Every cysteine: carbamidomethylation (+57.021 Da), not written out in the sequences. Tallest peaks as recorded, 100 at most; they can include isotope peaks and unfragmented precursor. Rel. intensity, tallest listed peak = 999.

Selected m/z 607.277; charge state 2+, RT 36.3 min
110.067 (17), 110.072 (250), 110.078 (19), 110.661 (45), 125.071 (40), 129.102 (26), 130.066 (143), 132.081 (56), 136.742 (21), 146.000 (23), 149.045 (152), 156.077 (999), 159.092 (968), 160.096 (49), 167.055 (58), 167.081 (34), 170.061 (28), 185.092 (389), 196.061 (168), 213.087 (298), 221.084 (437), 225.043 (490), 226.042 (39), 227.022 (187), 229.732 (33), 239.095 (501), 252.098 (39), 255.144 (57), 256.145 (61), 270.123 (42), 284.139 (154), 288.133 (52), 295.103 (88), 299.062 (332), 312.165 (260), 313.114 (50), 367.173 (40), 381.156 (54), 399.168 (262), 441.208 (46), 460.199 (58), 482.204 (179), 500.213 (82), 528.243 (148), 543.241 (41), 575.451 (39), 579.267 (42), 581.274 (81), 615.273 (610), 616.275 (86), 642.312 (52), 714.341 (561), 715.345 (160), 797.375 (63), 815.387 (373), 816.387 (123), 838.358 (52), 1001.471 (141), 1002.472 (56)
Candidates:
  DPWTVSSEGVH, near certain
Mods: none
Chemical formula: C53H76N14O19
Bonds covered: 9 of 10
Observed mass: 1212.539 Da
Stretches of unproven order: D1-P2
Peak annotations:
156.077  y1
159.092  imm. W
615.273  y6
714.341  y7
185.092  a2
815.387  y8
213.087  b2
399.168  b3
312.165  y3
110.072  imm. H
482.204  b4-H2O
715.345  y7 isotope
284.139  internal-PW
528.243  y5
1001.471  y9
816.387  y8 isotope
616.275  y6 isotope
500.213  b4
581.274  b5-H2O
797.375  y8-H2O
256.145  internal-PW-CO
255.144  y2
1002.472  y9 isotope
381.156  b3-H2O
288.133  internal-WT
160.096  imm. W isotope
441.208  y4
270.123  internal-WT-H2O

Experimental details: Origin (species): Homo sapiens. Fragmentation | HCD.